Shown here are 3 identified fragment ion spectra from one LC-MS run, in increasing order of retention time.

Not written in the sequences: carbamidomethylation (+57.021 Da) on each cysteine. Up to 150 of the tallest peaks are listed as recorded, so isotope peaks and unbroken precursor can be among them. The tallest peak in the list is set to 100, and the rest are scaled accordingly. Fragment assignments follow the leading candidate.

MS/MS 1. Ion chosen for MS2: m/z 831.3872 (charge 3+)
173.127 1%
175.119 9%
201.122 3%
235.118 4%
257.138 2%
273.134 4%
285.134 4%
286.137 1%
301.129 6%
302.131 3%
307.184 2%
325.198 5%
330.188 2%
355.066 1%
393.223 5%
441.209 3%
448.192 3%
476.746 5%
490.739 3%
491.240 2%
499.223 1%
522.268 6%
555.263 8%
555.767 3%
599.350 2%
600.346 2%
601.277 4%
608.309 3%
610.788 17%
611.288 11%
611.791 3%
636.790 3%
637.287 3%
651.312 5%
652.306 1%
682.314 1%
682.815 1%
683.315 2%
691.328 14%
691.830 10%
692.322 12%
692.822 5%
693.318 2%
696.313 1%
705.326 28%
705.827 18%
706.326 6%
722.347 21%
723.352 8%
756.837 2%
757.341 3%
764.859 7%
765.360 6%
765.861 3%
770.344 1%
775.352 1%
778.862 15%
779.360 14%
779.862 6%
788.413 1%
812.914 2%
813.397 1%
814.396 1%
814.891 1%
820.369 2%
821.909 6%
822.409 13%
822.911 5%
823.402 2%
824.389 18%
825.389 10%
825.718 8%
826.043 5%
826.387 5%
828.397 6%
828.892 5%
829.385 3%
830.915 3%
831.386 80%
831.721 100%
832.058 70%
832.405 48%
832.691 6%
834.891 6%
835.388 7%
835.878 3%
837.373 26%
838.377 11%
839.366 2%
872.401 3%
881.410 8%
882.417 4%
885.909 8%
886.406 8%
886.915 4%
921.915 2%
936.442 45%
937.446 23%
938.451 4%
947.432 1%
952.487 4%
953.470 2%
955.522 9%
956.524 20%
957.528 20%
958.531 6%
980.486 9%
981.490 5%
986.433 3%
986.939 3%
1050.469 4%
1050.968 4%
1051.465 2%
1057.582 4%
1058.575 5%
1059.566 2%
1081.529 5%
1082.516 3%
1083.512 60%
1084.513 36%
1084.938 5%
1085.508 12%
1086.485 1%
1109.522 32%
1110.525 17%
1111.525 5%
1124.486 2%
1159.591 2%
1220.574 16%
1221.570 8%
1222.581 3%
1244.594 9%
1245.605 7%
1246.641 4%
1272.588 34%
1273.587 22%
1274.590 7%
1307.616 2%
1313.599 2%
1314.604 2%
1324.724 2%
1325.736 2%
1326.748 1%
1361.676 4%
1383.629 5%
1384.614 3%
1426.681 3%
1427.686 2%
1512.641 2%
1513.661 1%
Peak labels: 831.721 is parent+++ isotope | 831.386 is parent+++ | 832.058 is parent+++ 2nd isotope | 1083.512 is y9+ | 936.442 is y8+ | 1084.513 is y9+ isotope | 1272.588 is b12+ | 1109.522 is b11+ | 705.326 is b13++ | 837.373 is y7+ | 937.446 is y8+ isotope | 1273.587 is b12+ isotope | 722.347 is y6+ | 705.827 is b13++ isotope | 824.389 is b8+ | 610.788 is y10++ | 1110.525 is b11+ isotope | 1220.574 is y10+ | 778.862 is b14++ | 779.360 is b14++ isotope | 1085.508 is y9+ 2nd isotope | 692.322 is y11++ | 611.288 is y10++ isotope | 838.377 is y7+ isotope | 825.389 is b8+ isotope | 175.119 is y1+ | 1244.594 is a12+ | 980.486 is b10+ | 885.909 is b16++ | 1221.570 is y10+ isotope | 723.352 is y6+ isotope | 881.410 is b9+ | 886.406 is b16++ isotope | 555.263 is b11++ | 1245.605 is a12+ isotope | 1274.590 is b12+ 2nd isotope | 835.388 is y14++ isotope | 301.129 is internal-YH | 828.397 is b15++ | 706.326 is b13++ 2nd isotope | 522.268 is y4+ | 779.862 is b14++ 2nd isotope | 834.891 is y14++ | 393.223 is y3+ | 828.892 is b15++ isotope | 692.822 is y11++ isotope | 826.387 is b8+ 2nd isotope | 1111.525 is b11+ 2nd isotope | 1383.629 is y11+ | 1081.529 is a11+ | 651.312 is y5+ | 325.198 is b3+ | 981.490 is b10+ isotope | 1050.968 is b19++ isotope | 285.134 is internal-HF | 938.451 is y8+ 2nd isotope | 952.487 is a10+ | 273.134 is internal-YH-CO | 882.417 is b9+ isotope | 886.915 is b16++ 2nd isotope | 1050.469 is b19++ | 441.209 is b9++ | 611.791 is y10++ 2nd isotope | 1222.581 is y10+ 2nd isotope | 555.767 is b11++ isotope | 490.739 is b10++ | 757.341 is y12++ isotope | 636.790 is b12++ | 302.131 is internal-YH isotope | 608.309 is b6+ | 637.287 is b12++ isotope | 307.184 is b3-H2O+ | 257.138 is internal-HF-CO | 1051.465 is b19++ 2nd isotope | 693.318 is y11++ 2nd isotope | 756.837 is y12++ | 491.240 is b10++ isotope | 683.315 is y11-H2O++ | 696.313 is b13-H2O++ | 770.344 is b14-NH3++ | 286.137 is internal-HF isotope
Sequence: APRPGETDGVEYHFVDAEEFAR [99%]
Organism: Frankia alni
Measured neutral mass: 2491.140 Da

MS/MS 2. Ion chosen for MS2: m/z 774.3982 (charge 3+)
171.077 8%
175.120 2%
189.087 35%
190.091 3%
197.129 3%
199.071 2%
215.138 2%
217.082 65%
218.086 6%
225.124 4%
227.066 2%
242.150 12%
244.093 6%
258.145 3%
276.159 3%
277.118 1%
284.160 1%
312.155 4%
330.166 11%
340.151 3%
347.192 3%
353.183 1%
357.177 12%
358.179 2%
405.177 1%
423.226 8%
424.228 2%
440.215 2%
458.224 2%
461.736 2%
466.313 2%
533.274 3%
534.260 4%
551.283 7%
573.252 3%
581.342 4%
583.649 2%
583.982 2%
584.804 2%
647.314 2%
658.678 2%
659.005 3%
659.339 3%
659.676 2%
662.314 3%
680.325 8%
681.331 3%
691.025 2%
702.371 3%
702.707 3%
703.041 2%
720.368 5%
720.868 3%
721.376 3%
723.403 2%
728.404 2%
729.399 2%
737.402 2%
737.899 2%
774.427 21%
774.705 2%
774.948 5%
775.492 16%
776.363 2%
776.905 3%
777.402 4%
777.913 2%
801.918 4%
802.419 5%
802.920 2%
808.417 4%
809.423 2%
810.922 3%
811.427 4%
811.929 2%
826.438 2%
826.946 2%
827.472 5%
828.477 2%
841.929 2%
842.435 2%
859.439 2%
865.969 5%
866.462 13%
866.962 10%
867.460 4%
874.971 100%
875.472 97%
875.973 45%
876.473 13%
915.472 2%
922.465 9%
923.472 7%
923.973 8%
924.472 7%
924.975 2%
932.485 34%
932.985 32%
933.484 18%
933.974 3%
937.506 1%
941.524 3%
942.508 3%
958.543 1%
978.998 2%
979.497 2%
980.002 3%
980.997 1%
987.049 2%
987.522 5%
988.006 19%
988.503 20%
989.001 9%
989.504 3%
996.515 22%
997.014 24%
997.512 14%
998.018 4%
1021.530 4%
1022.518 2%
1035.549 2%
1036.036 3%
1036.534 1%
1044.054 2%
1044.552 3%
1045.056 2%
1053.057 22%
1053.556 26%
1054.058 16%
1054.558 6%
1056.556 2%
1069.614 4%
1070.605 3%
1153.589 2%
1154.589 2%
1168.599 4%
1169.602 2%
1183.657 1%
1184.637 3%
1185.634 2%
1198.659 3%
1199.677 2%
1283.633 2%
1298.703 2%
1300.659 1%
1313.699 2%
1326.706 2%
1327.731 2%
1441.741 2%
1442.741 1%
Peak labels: 874.971 is y14++ | 875.472 is y14++ isotope | 217.082 is b2+ | 875.973 is y14++ 2nd isotope | 189.087 is a2+ | 932.485 is y15++ | 932.985 is y15++ isotope | 1053.556 is y17++ isotope | 997.014 is y16++ isotope | 1053.057 is y17++ | 996.515 is y16++ | 988.503 is y16-NH3++ isotope | 988.006 is y16-NH3++ | 933.484 is y15++ 2nd isotope | 1054.058 is y17++ 2nd isotope | 997.512 is y16++ 2nd isotope | 866.462 is y14-NH3++ | 876.473 is y14++ 3rd isotope | 357.177 is internal-LQD | 242.150 is internal-LQ | 330.166 is b3+ | 866.962 is y14-NH3++ isotope | 922.465 is y7+ | 989.001 is y16-NH3++ 2nd isotope | 680.325 is y5+ | 423.226 is y3+ | 923.472 is y7+ isotope | 924.472 is y7+ 2nd isotope | 551.283 is y4+ | 244.093 is internal-QD | 1054.558 is y17++ 3rd isotope | 218.086 is b2+ isotope | 865.969 is y14-H2O++ | 720.368 is y11++ | 581.342 is internal-PVIRD | 312.155 is b3-H2O+ | 808.417 is y6+ | 867.460 is y14-NH3++ 2nd isotope | 998.018 is y16++ 3rd isotope | 1168.599 is y9+ | 777.402 is y12++ isotope | 1021.530 is y8+ | 534.260 is y4-NH3+ | 989.504 is y16-NH3++ 3rd isotope | 533.274 is y4-H2O+ | 662.314 is y5-H2O+ | 1044.552 is y17-NH3++ | 197.129 is internal-PV | 702.707 is y17+++ isotope | 721.376 is y11++ 2nd isotope | 702.371 is y17+++ | 573.252 is b5+ | 258.145 is y2-H2O+ | 720.868 is y11++ isotope | 681.331 is y5+ isotope | 776.905 is y12++ | 190.091 is a2+ isotope | 276.159 is y2+ | 1153.589 is b10+ | 703.041 is y17+++ 2nd isotope | 358.179 is internal-LQD isotope | 826.438 is y13++ | 1045.056 is y17-NH3++ isotope | 1169.602 is y9+ isotope | 461.736 is y7++ | 826.946 is y13++ isotope | 1154.589 is b10+ isotope | 458.224 is b4+ | 1283.633 is y10+ | 424.228 is y3+ isotope | 199.071 is b2-H2O+ | 440.215 is b4-H2O+ | 584.804 is y9++ | 809.423 is y6+ isotope | 1044.054 is y17-H2O++ | 466.313 is internal-PVIR | 277.118 is internal-FE | 405.177 is internal-EQF | 1300.659 is b11+
Sequence: SELQDPVIRDFVNKEQFEK [99%]
Organism: Frankia alni
Measured neutral mass: 2320.173 Da

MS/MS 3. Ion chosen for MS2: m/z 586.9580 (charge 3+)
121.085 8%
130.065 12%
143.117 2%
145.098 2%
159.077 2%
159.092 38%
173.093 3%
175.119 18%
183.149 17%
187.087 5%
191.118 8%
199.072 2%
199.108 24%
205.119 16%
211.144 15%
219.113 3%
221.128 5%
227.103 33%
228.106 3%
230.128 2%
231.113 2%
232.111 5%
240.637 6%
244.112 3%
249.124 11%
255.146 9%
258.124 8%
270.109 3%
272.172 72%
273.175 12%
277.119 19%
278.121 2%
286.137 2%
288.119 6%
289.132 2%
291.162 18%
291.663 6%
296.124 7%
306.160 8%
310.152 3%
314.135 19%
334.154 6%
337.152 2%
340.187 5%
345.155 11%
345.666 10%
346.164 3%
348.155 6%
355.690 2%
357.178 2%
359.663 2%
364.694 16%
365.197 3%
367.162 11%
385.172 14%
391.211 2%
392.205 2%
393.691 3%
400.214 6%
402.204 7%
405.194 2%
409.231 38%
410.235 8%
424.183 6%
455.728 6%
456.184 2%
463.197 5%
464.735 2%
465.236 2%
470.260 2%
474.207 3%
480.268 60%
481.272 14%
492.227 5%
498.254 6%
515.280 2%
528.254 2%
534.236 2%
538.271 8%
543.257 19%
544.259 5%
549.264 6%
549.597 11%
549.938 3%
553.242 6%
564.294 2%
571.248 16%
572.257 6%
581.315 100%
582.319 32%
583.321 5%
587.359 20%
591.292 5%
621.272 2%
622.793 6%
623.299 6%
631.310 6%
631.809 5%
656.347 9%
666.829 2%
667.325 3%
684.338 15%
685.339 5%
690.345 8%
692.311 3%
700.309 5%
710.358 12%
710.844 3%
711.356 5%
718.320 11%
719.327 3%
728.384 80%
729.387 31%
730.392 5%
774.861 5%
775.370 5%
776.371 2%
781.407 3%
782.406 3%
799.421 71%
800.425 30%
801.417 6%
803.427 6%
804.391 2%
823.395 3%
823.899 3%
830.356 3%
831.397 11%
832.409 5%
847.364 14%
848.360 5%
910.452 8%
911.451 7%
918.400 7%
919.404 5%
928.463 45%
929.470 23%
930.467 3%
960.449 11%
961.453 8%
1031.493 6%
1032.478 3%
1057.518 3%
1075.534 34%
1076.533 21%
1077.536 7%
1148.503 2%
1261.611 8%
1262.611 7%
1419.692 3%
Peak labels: 581.315 is y5+ | 728.384 is y6+ | 272.172 is y2+ | 799.421 is y7+ | 480.268 is y4+ | 928.463 is y8+ | 159.092 is imm(W) | 409.231 is y3+ | 1075.534 is y9+ | 227.103 is internal-PE | 582.319 is y5+ isotope | 729.387 is y6+ isotope | 800.425 is y7+ isotope | 199.108 is internal-PE-CO | 929.470 is y8+ isotope | 1076.533 is y9+ isotope | 314.135 is internal-PES | 277.119 is internal-FE | 291.162 is y5++ | 175.119 is y1+ | 183.149 is a2+ | 205.119 is y3++ | 571.248 is internal-PESAW | 364.694 is y6++ | 684.338 is b6+ | 211.144 is b2+ | 385.172 is internal-PESA | 481.272 is y4+ isotope | 273.175 is y2+ isotope | 249.124 is internal-FT | 960.449 is b8+ | 549.597 is y14+++ isotope | 718.320 is internal-PESAWF | 831.397 is b7+ | 345.155 is internal-SAW | 255.146 is y2-NH3+ | 410.235 is y3+ isotope | 910.452 is y8-H2O+ | 961.453 is b8+ isotope | 306.160 is internal-WF-CO | 191.118 is internal-AF-CO | 1261.611 is y10+ | 258.124 is internal-AW | 538.271 is y9++ | 296.124 is internal-PES-H2O | 1077.536 is y9+ 2nd isotope | 1262.611 is y10+ isotope | 911.451 is y8-H2O+ isotope | 549.264 is y14+++ | 498.254 is b5+ | 455.728 is y8-H2O++ | 400.214 is y7++ | 291.663 is y5++ isotope | 348.155 is internal-FEA | 288.119 is internal-ESA | 240.637 is y4++ | 1031.493 is b9+ | 334.154 is internal-WF | 622.793 is y10-NH3++ | 623.299 is y10-NH3++ isotope | 631.310 is y10++ | 583.321 is y5+ 2nd isotope | 685.339 is b6+ isotope | 463.197 is internal-WFE | 730.392 is y6+ 2nd isotope | 221.128 is internal-FT-CO | 774.861 is y13++ | 340.187 is b3+ | 492.227 is internal-SAWF | 631.809 is y10++ isotope | 270.109 is internal-ESA-H2O | 823.899 is y14++ isotope | 930.467 is y8+ 2nd isotope | 823.395 is y14++ | 1057.518 is y9-H2O+ | 719.327 is internal-PESAWF isotope | 219.113 is internal-AF | 365.197 is y6++ isotope | 781.407 is y7-H2O+ | 1419.692 is y12+ | 228.106 is internal-PE isotope | 173.093 is internal-TA | 310.152 is internal-TAH | 667.325 is y11++ isotope | 470.260 is a5+ | 159.077 is internal-SA | 465.236 is y8++ isotope | 534.236 is internal-AWFE | 392.205 is y3-NH3+ | 405.194 is internal-AWF | 564.294 is y5-NH3+ | 355.690 is y6-H2O++ | 145.098 is internal-TA-CO | 666.829 is y11++ | 464.735 is y8++ | 230.128 is internal-AW-CO | 391.211 is y7-H2O++ | 231.113 is internal-FT-H2O | 278.121 is internal-FE isotope
Sequence: LPESAWFEAFTAHPR [99%]
Organism: Frankia alni
Measured neutral mass: 1757.852 Da

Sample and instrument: Species of origin: Frankia alni ACN14a. Recorded for this sample: strain: ACN14a. Digest: trypsin. Instrument | Q Exactive.